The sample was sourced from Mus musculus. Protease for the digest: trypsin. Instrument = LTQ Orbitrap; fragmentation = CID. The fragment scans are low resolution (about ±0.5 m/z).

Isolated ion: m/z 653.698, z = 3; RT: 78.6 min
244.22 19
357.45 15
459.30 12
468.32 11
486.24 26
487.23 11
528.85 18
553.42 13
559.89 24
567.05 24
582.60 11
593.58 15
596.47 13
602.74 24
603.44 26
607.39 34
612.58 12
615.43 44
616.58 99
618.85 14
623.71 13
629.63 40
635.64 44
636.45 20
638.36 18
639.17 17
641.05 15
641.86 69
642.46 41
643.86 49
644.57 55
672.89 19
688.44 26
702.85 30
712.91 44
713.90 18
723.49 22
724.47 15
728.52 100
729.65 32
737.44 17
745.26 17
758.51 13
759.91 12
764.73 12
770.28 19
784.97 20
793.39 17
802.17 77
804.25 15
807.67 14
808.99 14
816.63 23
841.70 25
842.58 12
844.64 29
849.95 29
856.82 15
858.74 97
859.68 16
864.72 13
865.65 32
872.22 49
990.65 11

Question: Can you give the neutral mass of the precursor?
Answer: Neutral mass = 3 × (m/z − 1.00728) = 1958.072 Da.

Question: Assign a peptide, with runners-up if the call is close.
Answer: KIDFVNVSSQLLEELPK
Est. probability: 0.99
Next best: none close

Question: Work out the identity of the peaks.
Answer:
  244.22 y2
  615.43 y5
  728.52 y6
  841.70 y7
  528.85 y9++
  603.44 b5
  816.63 b7
  990.65 b9
  559.89 b10++
  616.58 b11++
  672.89 b12++
  737.44 b13++
  858.74 b15++
  468.32 y4-H2O
  607.39 b11-H2O++
  802.17 y14++ or b14++
  729.65 y6 M+1
  842.58 y7 M+1